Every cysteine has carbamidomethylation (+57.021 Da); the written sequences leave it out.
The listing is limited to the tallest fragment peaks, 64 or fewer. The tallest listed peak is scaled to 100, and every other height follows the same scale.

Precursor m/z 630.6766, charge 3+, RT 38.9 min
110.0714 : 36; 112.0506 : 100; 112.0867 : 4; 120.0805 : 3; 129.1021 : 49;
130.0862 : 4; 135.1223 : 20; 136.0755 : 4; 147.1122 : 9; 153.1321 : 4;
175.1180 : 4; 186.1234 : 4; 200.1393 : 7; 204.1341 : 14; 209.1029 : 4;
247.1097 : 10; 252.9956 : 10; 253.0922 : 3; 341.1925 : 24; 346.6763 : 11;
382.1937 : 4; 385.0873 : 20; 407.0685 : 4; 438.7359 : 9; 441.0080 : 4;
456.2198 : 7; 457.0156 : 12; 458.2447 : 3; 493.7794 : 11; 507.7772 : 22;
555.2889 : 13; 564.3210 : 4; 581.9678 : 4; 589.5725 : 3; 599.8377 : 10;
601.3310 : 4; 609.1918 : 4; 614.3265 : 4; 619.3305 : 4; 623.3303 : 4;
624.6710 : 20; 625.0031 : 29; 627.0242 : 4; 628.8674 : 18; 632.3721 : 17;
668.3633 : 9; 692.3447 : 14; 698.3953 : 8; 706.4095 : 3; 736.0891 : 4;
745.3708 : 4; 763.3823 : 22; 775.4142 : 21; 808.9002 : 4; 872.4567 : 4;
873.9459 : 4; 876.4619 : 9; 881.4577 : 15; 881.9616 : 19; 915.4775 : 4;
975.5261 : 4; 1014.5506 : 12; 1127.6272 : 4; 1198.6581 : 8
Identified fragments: {"147.1122": "y1", "204.1341": "y2", "341.1925": "y3", "456.2198": "y4", "555.2889": "y5", "692.3447": "y6", "346.6763": "y6^2+", "763.3823": "y7", "382.1937": "y7^2+", "876.4619": "y8", "438.7359": "y8^2+", "975.5261": "y9", "881.4577": "y16^2+", "200.1393": "b2", "915.4775": "b8", "458.2447": "b8^2+", "1014.5506": "b9", "507.7772": "b9^2+", "1127.6272": "b10", "564.3210": "b10^2+", "1198.6581": "b11", "599.8377": "b11^2+", "668.3633": "b12^2+", "775.4142": "b14^2+", "872.4567": "b16^2+", "129.1021": "y1-H2O", "130.0862": "y1-NH3", "186.1234": "y2-H2O", "745.3708": "y7-H2O", "624.6710": "precursor-H2O^3+", "625.0031": "precursor-NH3^3+", "209.1029": "internal-AH", "253.0922": "internal-DH", "110.0714": "Imm-H", "112.0867": "Imm-R-NH3", "881.9616": "y16^2+ M+1"}
Sequence: KANIRNMSVIAHVDHGK [secure, 99%]
Modifications: none
Mass error: +1.4 ppm
Explained intensity: 60%
Protein's organism: Homo sapiens
Residues the ladder does not order: N3-S8

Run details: Taxon: Homo sapiens. The protein sample was treated with trypsin for digestion. Ion dissociation was performed by HCD.